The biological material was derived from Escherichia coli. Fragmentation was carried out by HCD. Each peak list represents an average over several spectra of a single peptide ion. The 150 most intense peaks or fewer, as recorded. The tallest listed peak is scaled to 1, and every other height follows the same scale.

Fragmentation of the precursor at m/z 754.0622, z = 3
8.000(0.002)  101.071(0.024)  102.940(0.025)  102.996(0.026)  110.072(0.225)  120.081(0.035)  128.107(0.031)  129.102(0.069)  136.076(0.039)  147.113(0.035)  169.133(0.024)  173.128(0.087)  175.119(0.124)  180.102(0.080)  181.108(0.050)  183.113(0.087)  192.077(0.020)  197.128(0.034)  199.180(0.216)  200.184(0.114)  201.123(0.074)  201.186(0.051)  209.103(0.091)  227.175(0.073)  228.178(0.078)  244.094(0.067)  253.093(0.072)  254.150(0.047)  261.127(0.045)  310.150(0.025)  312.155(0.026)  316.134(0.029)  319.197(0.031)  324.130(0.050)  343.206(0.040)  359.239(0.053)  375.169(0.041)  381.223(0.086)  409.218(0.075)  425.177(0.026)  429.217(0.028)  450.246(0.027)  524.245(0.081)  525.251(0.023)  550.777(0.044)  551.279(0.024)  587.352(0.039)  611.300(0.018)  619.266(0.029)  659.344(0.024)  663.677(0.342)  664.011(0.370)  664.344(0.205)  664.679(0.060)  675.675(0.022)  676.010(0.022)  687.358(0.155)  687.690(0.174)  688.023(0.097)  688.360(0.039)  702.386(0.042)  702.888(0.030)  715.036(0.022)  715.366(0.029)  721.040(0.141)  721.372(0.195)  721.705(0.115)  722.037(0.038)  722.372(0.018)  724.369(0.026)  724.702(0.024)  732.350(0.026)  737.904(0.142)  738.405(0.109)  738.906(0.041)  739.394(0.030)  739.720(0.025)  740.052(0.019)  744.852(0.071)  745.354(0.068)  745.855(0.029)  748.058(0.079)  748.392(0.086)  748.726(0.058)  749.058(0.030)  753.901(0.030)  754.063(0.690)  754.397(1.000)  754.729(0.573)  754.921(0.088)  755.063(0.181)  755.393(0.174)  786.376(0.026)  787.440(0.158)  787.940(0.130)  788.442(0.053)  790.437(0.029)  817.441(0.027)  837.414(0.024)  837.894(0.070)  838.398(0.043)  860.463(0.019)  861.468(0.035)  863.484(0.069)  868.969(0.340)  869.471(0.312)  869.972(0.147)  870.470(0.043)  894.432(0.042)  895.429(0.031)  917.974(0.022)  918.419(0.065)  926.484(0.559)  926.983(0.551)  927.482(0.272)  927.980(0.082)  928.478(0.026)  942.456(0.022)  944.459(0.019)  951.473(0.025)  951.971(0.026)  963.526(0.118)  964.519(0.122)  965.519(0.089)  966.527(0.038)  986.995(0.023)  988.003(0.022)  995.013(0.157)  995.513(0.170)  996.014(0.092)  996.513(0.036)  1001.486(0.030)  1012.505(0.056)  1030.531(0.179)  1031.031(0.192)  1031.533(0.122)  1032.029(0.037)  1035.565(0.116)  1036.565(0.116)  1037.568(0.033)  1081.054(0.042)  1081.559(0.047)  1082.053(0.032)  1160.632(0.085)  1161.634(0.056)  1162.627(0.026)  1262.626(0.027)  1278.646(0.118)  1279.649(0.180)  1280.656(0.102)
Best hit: VTAHDYVASRPVFTEVEAIR
Reliability: 0.99
PTMs: none; Molecular formula: C101H158N28O31; Monoisotopic mass: 2259.1648 Da; Matched intensity: 77%; Taxon: Escherichia coli
Ions assigned:
y1	175.119
y3	359.239
y5	587.352
y7	817.441
y10	1160.632
y12^2	702.386
y13^2	737.904
y14^2	787.440
y15^2	868.969
y16^2	926.484
y17^2	995.013
y17^3	663.677
y18^2	1030.531
y18^3	687.358
y19^2	1081.054
y19^3	721.040
b2	201.123
b4	409.218
b5	524.245
b7	786.376
b10^2	550.777
b15^2	837.414
b17^2	951.473
b18^2	986.995
y15-NH3^2	860.463
y16-NH3^2	917.974
b2-H2O	183.113
b3-H2O	254.150
b12-NH3	1279.649
a2	173.128
a4	381.223
precursor-H2O^3	748.058
precursor^3	754.063
PV-CO internal	169.133
AH-CO internal	181.108
PV internal	197.128
AH internal	209.103
HD internal	253.093
TAH internal	310.150
AHD internal	324.130
TAHD internal	425.177
immonium H	110.072
immonium F	120.081
immonium Y	136.076
b5+i	525.251
b10^2+i	551.279
y17^3+i	664.011
y17^3+2i	664.344
y17^3+3i	664.679
y18^3+i	687.690
y18^3+2i	688.023
y18^3+3i	688.360
y12^2+i	702.888
y19^3+i	721.372
y19^3+2i	721.705
y19^3+3i	722.037
y13^2+i	738.405
y13^2+2i	738.906
precursor-H2O^3+i	748.392
precursor-H2O^3+2i	748.726
precursor-H2O^3+3i	749.058
precursor^3+i	754.397
precursor^3+2i	754.729
precursor^3+3i	755.063
y14^2+i	787.940
y14^2+2i	788.442
y15^2+i	869.471
y15^2+2i	869.972
y15^2+3i	870.470
y16^2+i	926.983
y16^2+2i	927.482
y16^2+3i	927.980
b17^2+i	951.971
y17^2+i	995.513
y17^2+2i	996.014
y17^2+3i	996.513
y18^2+i	1031.031
y18^2+2i	1031.533
y18^2+3i	1032.029
y19^2+i	1081.559
y19^2+2i	1082.053
y10+i	1161.634
y10+2i	1162.627
b12-NH3+i	1280.656